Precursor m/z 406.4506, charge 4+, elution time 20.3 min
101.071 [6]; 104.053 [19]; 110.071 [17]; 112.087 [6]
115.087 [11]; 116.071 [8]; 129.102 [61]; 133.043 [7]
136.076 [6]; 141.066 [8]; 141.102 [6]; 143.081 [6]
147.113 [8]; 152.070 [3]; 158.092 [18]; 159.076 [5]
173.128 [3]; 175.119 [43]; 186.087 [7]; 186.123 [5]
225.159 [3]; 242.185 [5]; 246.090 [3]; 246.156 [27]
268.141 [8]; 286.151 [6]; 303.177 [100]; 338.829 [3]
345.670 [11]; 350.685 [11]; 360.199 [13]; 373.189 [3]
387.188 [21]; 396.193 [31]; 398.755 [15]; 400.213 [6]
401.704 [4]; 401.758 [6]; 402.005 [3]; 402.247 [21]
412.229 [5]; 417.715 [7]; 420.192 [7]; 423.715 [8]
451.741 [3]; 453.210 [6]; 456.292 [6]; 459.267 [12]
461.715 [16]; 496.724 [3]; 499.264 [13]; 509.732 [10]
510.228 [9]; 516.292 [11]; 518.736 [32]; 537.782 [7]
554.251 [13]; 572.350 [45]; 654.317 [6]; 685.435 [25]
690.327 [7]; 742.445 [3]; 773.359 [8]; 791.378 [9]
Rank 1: TSHHLNTMNANVGAR [almost certain, 99%]
Mods: none; Calculated monoisotopic mass: 1621.7743 Da; Error: -0.6 ppm; Matched intensity: 55%; Bond coverage: 9 of 14; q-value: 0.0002; Organism: Toxoplasma gondii; Order taken from the database: T1-N6
Fragment annotation:
- y1, 175.119
- y2, 246.156
- y3, 303.177
- y4, 402.247
- y5, 516.292
- b6, 690.327
- b6(2+), 345.670
- b7, 791.378
- b7(2+), 396.193
- b8(2+), 461.715
- b9(2+), 518.736
- b10(2+), 554.251
- y1-NH3, 158.092
- y3-NH3, 286.151
- y5-NH3, 499.264
- b7-H2O, 773.359
- b7-H2O(2+), 387.188
- b9-H2O(2+), 509.732
- b9-NH3(2+), 510.228
- internal NA, 186.087
- internal MN, 246.090
- imm(M), 104.053
- imm(H), 110.071
- imm(R-NH3), 112.087
Likely co-fragmented peptide: KLLVANR (2+), giving b2 242.185, y3 360.199, y4 459.267, y5 572.350, y6 685.435

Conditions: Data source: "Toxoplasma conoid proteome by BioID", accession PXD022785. Sample species: Toxoplasma gondii RH. Sample conditions: strain: RH Δku80 TATi; material: tachyzoites; treatment: biotin; dose: 150 µM; time: 24 h; medium: ED1 medium in human foreskin fibroblasts; extract: streptavidin pulldown. The protease used was trypsin. Analysis was carried out on Q Exactive.